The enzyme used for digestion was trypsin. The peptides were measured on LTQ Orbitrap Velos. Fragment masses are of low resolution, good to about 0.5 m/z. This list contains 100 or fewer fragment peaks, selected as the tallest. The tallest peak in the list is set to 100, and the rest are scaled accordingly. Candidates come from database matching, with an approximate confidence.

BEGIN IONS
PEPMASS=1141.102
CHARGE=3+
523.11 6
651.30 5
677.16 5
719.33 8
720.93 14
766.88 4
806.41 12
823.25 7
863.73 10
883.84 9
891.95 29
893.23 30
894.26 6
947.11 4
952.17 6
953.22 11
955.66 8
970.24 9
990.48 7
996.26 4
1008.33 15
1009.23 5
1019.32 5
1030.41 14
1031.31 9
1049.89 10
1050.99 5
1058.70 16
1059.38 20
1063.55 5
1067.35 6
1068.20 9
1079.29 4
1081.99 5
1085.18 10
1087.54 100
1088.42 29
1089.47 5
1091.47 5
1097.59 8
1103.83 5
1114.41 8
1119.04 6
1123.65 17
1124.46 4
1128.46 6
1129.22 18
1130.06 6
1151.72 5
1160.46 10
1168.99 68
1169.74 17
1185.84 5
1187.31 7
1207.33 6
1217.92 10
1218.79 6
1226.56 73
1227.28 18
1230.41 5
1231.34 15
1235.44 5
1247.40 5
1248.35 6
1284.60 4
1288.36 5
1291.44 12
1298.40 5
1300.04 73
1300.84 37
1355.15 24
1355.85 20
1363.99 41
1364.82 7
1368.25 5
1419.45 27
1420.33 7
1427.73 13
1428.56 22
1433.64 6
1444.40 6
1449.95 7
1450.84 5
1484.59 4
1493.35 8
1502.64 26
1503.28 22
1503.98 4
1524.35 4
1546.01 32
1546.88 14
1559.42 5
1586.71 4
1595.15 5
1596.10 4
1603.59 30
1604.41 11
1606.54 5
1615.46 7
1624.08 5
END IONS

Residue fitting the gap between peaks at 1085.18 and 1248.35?
The spacing comes out at 163.17. That corresponds to tyrosine (Y), residue mass 163.06.

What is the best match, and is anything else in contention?
NTDSC[+45.9877]QQFDYGGC[+45.9877]QGNGNRFEDELQC[+45.9877]AQR
Certainty: firm

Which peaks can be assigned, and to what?
mz,ion
523.11,y4
651.30,y5
893.23,y7
1008.33,y8
1284.60,y10
720.93,y11++
863.73,y14++
891.95,y15++
1030.41,y17++
1059.38,y18++
1087.54,y19++
1168.99,y20++
1226.56,y21++
1300.04,y22++
1363.99,y23++
1428.56,y24++
1502.64,y25++
1546.01,y26++
1603.59,y27++
823.25,b7
970.24,b8
1085.18,b9
1248.35,b10
1624.08,b28++
990.48,y8-H2O
1049.89,y18-H2O++
1355.15,y23-H2O++
677.16,b6-H2O
953.22,b8-NH3
1067.35,b9-H2O
1230.41,b10-H2O
1231.34,b10-NH3
806.41,y13++ or b7-NH3
894.26,y7 isotope
1009.23,y8 isotope

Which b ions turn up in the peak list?
b7, b8, b9, b10 and b28.

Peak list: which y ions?
y4, y5, y7, y8, y10, y11, y14, y15, y17, y18, y19, y20, y21, y22, y23, y24, y25, y26 and y27.

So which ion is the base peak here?
The ion y19++ accounts for m/z 1087.54: the last 19 residues (GGCQGNGNRFEDELQCAQR), charge 2+.

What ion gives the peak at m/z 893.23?
m/z 893.23 = y7; the last 7 residues (ELQCAQR), charge 1+.